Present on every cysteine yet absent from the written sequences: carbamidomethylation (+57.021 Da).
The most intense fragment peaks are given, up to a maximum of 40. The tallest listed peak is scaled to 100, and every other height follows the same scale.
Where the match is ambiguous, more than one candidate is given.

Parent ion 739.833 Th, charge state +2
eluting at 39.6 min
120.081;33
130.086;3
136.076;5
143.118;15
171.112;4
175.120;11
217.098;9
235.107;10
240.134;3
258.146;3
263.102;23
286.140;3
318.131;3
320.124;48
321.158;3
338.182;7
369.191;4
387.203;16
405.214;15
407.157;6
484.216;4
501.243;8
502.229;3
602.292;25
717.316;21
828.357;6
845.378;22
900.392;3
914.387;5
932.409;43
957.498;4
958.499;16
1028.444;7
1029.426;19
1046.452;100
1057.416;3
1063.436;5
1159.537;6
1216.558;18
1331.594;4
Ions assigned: y8 1046.452, b3 320.124, y7 932.409, immonium F 120.081, y4 602.292, b2 263.102, y6 845.378, y5 717.316, y8-NH3 1029.426, y10 1216.558, int GI-CO 143.118, y1 175.120, a2 235.107, y3 501.243, y8-H2O 1028.444, y2 338.182, y9 1159.537, y6-NH3 828.357, immonium Y 136.076, y11 1331.594, int GI 171.112, y3-NH3 484.216, y2-NH3 321.158, int DGI 286.140
Rank 1: FDGINSQDTYYR
P(correct): 99%
Molecular formula: C65H91N17O23
Monoisotopic mass: 1477.6474 Da
Matched intensity: 82%
Cleavages seen: 11 of 11
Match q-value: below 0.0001
From protein: 2',3'-cyclic-nucleotide 3'-phosphodiesterase (SMACR_03260, A0A8S9A1P6)
Position in protein: 86-97
Protein's organism: Sordaria macrospora

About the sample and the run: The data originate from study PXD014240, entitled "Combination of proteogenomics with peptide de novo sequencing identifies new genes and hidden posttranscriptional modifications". Organism of origin: Sordaria macrospora. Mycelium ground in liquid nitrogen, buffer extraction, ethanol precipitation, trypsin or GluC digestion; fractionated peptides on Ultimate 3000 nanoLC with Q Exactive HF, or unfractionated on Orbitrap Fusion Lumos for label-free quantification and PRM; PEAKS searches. Recorded for this sample: strain: R19027 (wild type); genotype: wild type; genome: PRJNA391581; material: mycelium; time: 7 days; medium: BMM liquid medium; method: trypsin digestion, pH 8. Protease for the digest: trypsin.